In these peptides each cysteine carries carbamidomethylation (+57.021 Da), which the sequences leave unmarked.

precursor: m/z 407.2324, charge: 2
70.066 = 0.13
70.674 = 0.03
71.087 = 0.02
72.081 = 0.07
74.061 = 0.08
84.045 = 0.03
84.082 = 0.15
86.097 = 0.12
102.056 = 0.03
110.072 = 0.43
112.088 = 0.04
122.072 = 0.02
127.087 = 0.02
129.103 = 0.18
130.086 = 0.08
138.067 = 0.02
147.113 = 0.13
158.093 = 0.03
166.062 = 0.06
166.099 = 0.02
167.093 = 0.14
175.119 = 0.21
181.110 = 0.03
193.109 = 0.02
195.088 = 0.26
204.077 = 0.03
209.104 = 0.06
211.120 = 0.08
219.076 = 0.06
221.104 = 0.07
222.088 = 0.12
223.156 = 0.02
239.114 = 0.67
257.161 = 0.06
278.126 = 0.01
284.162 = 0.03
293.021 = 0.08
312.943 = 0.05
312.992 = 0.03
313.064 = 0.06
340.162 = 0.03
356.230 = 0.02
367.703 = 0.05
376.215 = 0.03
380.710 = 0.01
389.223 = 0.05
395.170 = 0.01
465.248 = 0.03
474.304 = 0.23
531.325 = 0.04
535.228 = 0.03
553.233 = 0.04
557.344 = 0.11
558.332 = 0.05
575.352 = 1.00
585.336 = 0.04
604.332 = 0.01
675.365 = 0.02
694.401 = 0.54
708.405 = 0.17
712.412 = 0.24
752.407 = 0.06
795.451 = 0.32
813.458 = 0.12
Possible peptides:
1. THTTVVR [95%]
Modified residues: none
Molecular formula: C34H60N12O11
Theoretical neutral mass: 812.4505 Da
Error: -0.3 ppm
Intensity explained: 57%
Cleavages seen: 4 of 6
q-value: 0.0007
Observed mass: 812.450 Da
Marked peaks:
72.081,imm V
74.061,a1
110.072,imm H
112.088,imm R-NH3
158.093,y1-NH3
175.119,y1
211.120,a2
221.104,b2-H2O
239.114,b2
257.161,y2-NH3
340.162,b3
356.230,y3-NH3
474.304,y4
557.344,y5-H2O
575.352,y5
694.401,y6-H2O
712.412,y6
813.458,parent

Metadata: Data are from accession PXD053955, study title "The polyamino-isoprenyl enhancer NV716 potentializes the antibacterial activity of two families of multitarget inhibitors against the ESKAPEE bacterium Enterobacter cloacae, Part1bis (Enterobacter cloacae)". Sampled organism(s): Enterobacter cloacae. The sample: strain: ATCC 23355; material: cell lysate; extract: streptavidin enrichment of click-labelled proteins. Protease used: trypsin. Run on Q Exactive Plus. These are deconvoluted peaks, so an ion of higher charge, the precursor included, can appear at its 1+ m/z.